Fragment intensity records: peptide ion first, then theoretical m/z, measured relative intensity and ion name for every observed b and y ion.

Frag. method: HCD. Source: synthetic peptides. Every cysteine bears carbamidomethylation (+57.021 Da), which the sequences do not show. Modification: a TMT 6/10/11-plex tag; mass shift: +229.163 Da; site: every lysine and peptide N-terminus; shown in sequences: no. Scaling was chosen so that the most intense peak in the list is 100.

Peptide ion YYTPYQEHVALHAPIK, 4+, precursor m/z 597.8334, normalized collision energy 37
(293.710, 12) y3^2; (376.276, 100) y1; (393.234, 16) b1; (489.360, 44) y2; (556.297, 23) b2; (586.413, 66) y3;
(656.314, 40) b8^2; (657.345, 58) b3; (657.450, 12) y4; (705.848, 14) b9^2; (741.367, 23) b10^2; (794.509, 5) y5;
(817.964, 12) y12^2; (917.461, 15) b5; (1045.519, 13) b6; (1174.562, 39) b7

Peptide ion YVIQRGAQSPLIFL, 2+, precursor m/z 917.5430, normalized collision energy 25
(279.170, 8) y2; (392.254, 1) y3; (393.234, 5) b1; (492.302, 4) b2; (573.335, 3) b8^2; (602.391, 6) y5;
(605.386, 2) b3; (616.851, 6) b9^2; (665.377, 2) b10^2; (689.423, 2) y6; (721.430, 2) y13^2; (721.919, 35) b11^2;
(733.445, 1) b4; (778.462, 100) b12^2; (851.996, 52) b13^2; (889.546, 2) b5; (1145.663, 2) b8; (1229.700, 1) y11;
(1232.695, 4) b9; (1342.784, 1) y12; (1441.853, 2) y13; (1442.832, 2) b11; (1555.916, 2) b12

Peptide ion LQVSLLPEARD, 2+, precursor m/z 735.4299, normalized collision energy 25
(343.254, 32) b1; (361.183, 100) y3; (471.313, 17) b2; (570.381, 15) b3; (587.278, 18) y5; (657.413, 7) b4;
(668.911, 51) b10^2; (700.362, 6) y6; (770.497, 14) b5; (813.446, 3) y7; (883.581, 30) b6; (900.479, 13) y8;
(999.547, 7) y9; (1109.677, 29) b8; (1127.605, 12) y10

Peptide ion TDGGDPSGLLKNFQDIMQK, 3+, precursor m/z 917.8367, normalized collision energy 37
(331.218, 9) b1; (376.276, 51) y1; (446.245, 39) b2; (503.266, 4) b3; (504.334, 15) y2; (560.288, 7) b4;
(635.375, 17) y3; (675.315, 100) b5; (748.459, 21) y4; (750.427, 7) b11^2; (805.460, 5) y9^2; (807.449, 7) b12^2;
(862.003, 3) y10^2; (863.486, 15) y5; (880.983, 4) b13^2; (916.421, 9) b8; (945.012, 3) b14^2; (991.544, 7) y6;
(1002.526, 15) b15^2; (1029.505, 10) b9; (1039.098, 18) y14^2; (1059.068, 3) b16^2; (1138.613, 6) y7; (1142.589, 5) b10;
(1153.633, 3) y17^2; (1252.656, 9) y8

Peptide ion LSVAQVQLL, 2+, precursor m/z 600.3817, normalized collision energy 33
(132.102, 5) y1; (245.186, 19) y2; (343.254, 4) b1; (373.245, 3) y3; (430.286, 4) b2; (529.355, 31) b3;
(728.450, 100) b5; (827.519, 36) b6; (955.577, 31) b7

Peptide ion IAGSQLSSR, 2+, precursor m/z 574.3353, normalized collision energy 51
(175.119, 100) y1; (262.151, 17) y2; (343.254, 51) b1; (349.183, 10) y3; (414.291, 33) b2; (462.267, 10) y4;
(471.313, 47) b3; (558.345, 46) b4; (590.326, 3) y5; (677.358, 3) y6; (686.403, 27) b5; (734.379, 6) y7;
(805.416, 14) y8

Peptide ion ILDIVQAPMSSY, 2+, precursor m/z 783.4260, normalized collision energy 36
(182.081, 12) y1; (269.113, 9) y2; (343.254, 10) b1; (356.145, 4) y3; (456.338, 8) b2; (487.186, 1) y4;
(571.365, 97) b3; (584.238, 20) y5; (655.276, 3) y6; (684.449, 100) b4; (783.518, 73) b5; (911.576, 69) b6;
(982.613, 46) b7; (1210.707, 1) b9

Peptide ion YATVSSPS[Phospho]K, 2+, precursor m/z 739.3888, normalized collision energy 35
(376.276, 100) y1; (393.234, 83) b1; (464.271, 63) b2; (565.318, 80) b3; (664.387, 62) b4; (751.419, 58) b5;
(838.451, 47) b6

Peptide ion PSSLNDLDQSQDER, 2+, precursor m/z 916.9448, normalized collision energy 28
(175.119, 25) y1; (304.162, 100) y2; (414.255, 9) b2; (419.188, 4) y3; (501.287, 8) b3; (547.247, 2) y4;
(614.371, 9) b4; (634.279, 5) y5; (728.414, 7) b5; (762.338, 51) y6; (843.441, 43) b6; (877.365, 5) y7;
(956.525, 8) b7; (990.449, 29) y8; (1071.552, 36) b8; (1105.476, 3) y9; (1199.611, 5) b9; (1219.519, 4) y10;
(1286.643, 2) b10; (1332.603, 2) y11; (1414.701, 1) b11; (1419.635, 3) y12; (1506.667, 1) y13; (1529.728, 13) b12;
(1658.771, 2) b13

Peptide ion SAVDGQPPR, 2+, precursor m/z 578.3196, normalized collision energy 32
(175.119, 8) y1; (272.172, 2) y2; (317.202, 10) b1; (369.224, 19) y3; (388.239, 10) b2; (487.308, 12) b3;
(554.305, 100) y5; (602.335, 94) b4; (659.356, 10) b5; (669.331, 7) y6; (768.400, 8) y7; (787.415, 64) b6;
(839.437, 13) y8; (884.468, 3) b7

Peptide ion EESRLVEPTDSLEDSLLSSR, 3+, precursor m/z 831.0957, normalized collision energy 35
(175.119, 19) y1; (262.151, 5) y2; (349.183, 11) y3; (359.213, 10) b1; (366.198, 19) b4^2; (422.740, 5) b5^2;
(462.267, 9) y4; (472.274, 8) b6^2; (488.255, 15) b2; (536.795, 60) b7^2; (575.351, 4) y5; (585.322, 5) b8^2;
(635.846, 5) b9^2; (662.383, 73) y6; (693.359, 100) b10^2; (710.352, 5) y13^2; (731.389, 2) b4; (736.875, 24) b11^2;
(777.410, 22) y7; (793.417, 16) b12^2; (844.473, 3) b5; (857.938, 14) b13^2; (906.453, 27) y8; (915.452, 60) b14^2;
(943.541, 4) b6; (958.968, 25) b15^2; (1002.516, 15) y18^2; (1015.510, 11) b16^2; (1019.537, 12) y9; (1067.037, 6) y19^2;
(1072.052, 4) b17^2; (1072.584, 15) b7; (1106.569, 76) y10; (1115.568, 2) b18^2; (1159.084, 9) b19^2; (1221.596, 12) y11;
(1322.643, 9) y12; (1385.711, 5) b10; (1419.696, 45) y13; (1548.739, 8) y14; (1647.807, 4) y15; (1760.891, 4) y16

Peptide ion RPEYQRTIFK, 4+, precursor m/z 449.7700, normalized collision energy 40
(193.639, 12) b1^2; (306.687, 21) b3^2; (353.868, 6) b6^3; (369.242, 36) y4^2; (376.276, 100) y1; (386.271, 11) b1;
(388.219, 9) b4^2; (447.292, 5) y5^2; (452.248, 25) b5^2; (470.936, 3) y9^3; (511.321, 7) y6^2; (523.344, 80) y2;
(530.298, 6) b6^2; (592.853, 16) y7^2; (636.428, 10) y3; (657.374, 4) y8^2; (705.901, 20) y9^2; (737.476, 6) y4

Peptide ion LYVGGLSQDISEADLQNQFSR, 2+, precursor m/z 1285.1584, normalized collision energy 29
(175.119, 11) y1; (262.151, 7) y2; (343.254, 61) b1; (409.219, 9) y3; (506.318, 70) b2; (537.278, 7) y4;
(605.386, 68) b3; (651.321, 13) y5; (662.407, 24) b4; (719.429, 22) b5; (779.379, 12) y6; (832.513, 38) b6;
(892.464, 100) y7; (919.545, 16) b7; (1007.490, 14) y8; (1047.604, 14) b8; (1078.528, 26) y9; (1114.035, 2) y20^2;
(1162.631, 67) b9; (1207.570, 10) y10; (1275.715, 25) b10; (1294.602, 27) y11; (1362.747, 9) b11; (1407.686, 55) y12;
(1491.789, 15) b12; (1522.713, 15) y13; (1562.826, 9) b13; (1650.772, 7) y14; (1677.853, 37) b14; (1737.804, 22) y15;
(1790.937, 6) b15; (1850.888, 5) y16; (1907.909, 7) y17; (1918.996, 5) b16; (1964.931, 25) y18

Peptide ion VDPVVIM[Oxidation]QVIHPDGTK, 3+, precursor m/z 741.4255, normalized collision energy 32
(329.239, 5) b1; (373.716, 6) y5^2; (376.276, 6) y1; (442.245, 22) y6^2; (444.266, 30) b2; (477.323, 1) y2;
(498.787, 4) y7^2; (534.345, 19) y3; (548.322, 1) y8^2; (612.351, 2) y9^2; (640.387, 10) b4; (649.372, 10) y4;
(685.869, 1) y10^2; (738.926, 17) b11^2; (739.455, 35) b5; (742.411, 46) y11^2; (746.425, 100) y5; (791.945, 1) y12^2;
(844.966, 2) b13^2; (852.539, 17) b6; (883.484, 20) y6; (890.005, 12) y14^2; (947.519, 4) y15^2; (996.568, 11) y7;
(999.575, 6) b7; (1095.636, 2) y8; (1127.633, 5) b8; (1226.702, 6) b9; (1339.786, 11) b10